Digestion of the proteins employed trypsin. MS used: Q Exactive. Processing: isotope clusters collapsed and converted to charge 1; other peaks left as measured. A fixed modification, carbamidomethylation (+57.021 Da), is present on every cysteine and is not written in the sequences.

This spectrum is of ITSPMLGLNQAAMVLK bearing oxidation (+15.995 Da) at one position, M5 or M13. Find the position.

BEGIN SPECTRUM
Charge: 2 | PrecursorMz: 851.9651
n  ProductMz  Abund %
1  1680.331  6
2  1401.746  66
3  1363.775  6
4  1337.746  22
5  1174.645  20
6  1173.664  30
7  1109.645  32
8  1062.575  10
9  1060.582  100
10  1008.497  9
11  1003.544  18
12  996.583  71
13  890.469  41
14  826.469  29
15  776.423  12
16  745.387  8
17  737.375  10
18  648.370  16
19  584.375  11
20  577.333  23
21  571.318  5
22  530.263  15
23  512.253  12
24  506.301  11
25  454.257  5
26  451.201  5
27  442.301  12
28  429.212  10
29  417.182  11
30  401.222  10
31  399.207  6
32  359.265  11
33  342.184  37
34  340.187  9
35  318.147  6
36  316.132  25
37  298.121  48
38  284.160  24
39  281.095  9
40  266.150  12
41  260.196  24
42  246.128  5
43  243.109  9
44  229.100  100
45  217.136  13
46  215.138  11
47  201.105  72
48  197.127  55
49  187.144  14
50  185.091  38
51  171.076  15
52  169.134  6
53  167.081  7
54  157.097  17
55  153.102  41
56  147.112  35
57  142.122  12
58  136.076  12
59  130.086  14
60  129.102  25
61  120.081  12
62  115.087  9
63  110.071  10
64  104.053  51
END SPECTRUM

y8 at 890.469, y10 at 1060.582 and y11 at 1173.664 will fit M13 but will not fit M5. ITSPMLGLNQAAM(ox)VLK, with M13 as the site.

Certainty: 99%
Assigned peaks:
104.053: imm(M)
129.102: y1-18
130.086: y1-17
147.112: y1
157.097: int(SP-28)
167.081: int(SP-18)
185.091: int(SP)
187.144: a2
197.127: b2-18
201.105: int(PM-28)
215.138: b2
229.100: int(PM)
243.109: int(NQ)
260.196: y2
284.160: b3-18
298.121: int(SPM-18)
316.132: int(SPM)
318.147: int(AM(ox)V)
342.184: int(PML)
359.265: y3
399.207: int(PMLG)
417.182: int(TSPM)
429.212: int(SPML)
442.301: y4-64
506.301: y4
512.253: b5-18
530.263: b5
577.333: y5
584.375: y6-64
648.370: y6
776.423: y7
826.469: y8-64
890.469: y8
996.583: y10-64
1003.544: y9
1060.582: y10
1173.664: y11
1401.746: y13